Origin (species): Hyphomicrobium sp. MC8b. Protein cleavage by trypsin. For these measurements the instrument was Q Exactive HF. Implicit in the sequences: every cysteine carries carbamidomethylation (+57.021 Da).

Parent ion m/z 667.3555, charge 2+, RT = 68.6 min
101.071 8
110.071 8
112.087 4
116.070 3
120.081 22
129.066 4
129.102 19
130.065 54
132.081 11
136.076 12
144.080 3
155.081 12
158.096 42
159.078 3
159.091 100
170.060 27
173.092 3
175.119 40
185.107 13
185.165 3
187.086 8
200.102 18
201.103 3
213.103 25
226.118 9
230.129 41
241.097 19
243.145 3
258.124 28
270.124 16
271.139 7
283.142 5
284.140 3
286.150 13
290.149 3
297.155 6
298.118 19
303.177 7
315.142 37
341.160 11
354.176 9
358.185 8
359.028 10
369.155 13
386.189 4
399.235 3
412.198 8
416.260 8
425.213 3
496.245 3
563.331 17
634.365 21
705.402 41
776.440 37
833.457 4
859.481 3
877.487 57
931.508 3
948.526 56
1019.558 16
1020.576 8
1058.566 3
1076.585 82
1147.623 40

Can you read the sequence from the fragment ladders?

Precursor m/z 667.3555 at 2+ works out to 1332.696 Da neutral mass.

y series, C-terminal residue first, counted from water plus a proton (19.018):
y1 175.119: +156.101 = R
y2 303.177: +128.058 = Q
y3 416.260: +113.083 = L/I
y4 563.331: +147.071 = F
y5 634.365: +71.034 = A
y6 705.402: +71.037 = A
y7 776.440: +71.038 = A
y8 877.487: +101.047 = T
y9 948.526: +71.039 = A
y10 1019.558: +71.032 = A
y11 1076.585: +57.027 = G
y12 1147.623: +71.038 = A
Remainder from the last y ion to MH+: 186.08 = W

b ladder (N-terminus first), start = proton (1.007):
b2 258.124: +257.117 = a mass that would fit A + W, or E + Q
b3 315.142: +57.018 = G

The peptide matched here is WAGAATAAAFLQR; its mass is calculated as 1332.694 Da. The mass differences alone cannot distinguish L from I.

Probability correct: 99%
What each peak is: 101.071 immonium Q, 112.087 immonium R-NH3, 120.081 immonium F, 129.066 internal-AG, 155.081 internal-AT-H2O, 159.091 immonium W, 173.092 internal-AT, 175.119 y1, 200.102 internal-AGA, 230.129 a2, 258.124 b2, 271.139 internal-AGAA, 286.150 y2-NH3, 290.149 internal-AAF, 303.177 y2, 315.142 b3, 399.235 y3-NH3, 416.260 y3, 563.331 y4, 634.365 y5, 705.402 y6, 776.440 y7, 859.481 y8-H2O, 877.487 y8, 931.508 y9-NH3, 948.526 y9, 1019.558 y10, 1058.566 y11-H2O, 1076.585 y11, 1147.623 y12